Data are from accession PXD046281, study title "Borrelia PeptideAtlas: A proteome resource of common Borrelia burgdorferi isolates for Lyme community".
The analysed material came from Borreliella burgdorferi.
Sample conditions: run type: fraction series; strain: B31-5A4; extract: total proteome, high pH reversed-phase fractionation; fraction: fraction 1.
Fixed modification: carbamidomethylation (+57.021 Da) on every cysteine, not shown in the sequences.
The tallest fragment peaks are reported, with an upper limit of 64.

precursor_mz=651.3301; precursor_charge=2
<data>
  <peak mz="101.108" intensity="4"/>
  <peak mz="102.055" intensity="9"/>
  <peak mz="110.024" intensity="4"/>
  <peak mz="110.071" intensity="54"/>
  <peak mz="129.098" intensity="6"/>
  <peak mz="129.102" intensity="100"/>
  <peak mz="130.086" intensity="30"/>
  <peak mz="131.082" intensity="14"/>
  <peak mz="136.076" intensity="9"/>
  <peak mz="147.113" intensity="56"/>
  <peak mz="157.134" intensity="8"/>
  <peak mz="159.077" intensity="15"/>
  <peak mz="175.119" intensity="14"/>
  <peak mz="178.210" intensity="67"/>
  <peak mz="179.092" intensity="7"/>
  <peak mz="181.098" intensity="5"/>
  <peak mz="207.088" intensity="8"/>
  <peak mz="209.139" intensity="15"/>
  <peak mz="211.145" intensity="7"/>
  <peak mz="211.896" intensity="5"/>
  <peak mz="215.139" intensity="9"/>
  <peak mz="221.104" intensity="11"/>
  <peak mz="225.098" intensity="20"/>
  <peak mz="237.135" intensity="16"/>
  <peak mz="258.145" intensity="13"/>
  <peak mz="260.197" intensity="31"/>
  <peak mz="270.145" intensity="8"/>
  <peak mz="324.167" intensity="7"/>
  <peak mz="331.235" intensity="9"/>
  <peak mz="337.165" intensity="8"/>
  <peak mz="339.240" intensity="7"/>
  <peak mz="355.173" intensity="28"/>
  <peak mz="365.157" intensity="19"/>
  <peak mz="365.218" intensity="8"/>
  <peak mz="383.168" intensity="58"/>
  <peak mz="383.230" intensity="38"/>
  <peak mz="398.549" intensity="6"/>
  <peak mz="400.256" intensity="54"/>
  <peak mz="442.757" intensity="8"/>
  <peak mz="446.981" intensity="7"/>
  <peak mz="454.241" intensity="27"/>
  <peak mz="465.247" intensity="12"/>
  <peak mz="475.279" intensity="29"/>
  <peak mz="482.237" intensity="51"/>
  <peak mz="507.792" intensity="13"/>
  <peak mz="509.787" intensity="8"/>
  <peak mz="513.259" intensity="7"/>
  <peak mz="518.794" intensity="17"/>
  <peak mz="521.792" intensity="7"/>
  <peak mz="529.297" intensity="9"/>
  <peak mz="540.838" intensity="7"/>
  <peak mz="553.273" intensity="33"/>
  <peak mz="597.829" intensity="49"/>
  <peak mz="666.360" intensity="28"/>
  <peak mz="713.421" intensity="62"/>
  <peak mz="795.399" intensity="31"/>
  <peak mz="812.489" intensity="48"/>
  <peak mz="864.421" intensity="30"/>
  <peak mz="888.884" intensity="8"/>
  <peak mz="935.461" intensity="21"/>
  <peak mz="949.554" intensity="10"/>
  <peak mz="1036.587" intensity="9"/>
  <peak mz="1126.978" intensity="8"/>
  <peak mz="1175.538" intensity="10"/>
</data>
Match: no peptide assigned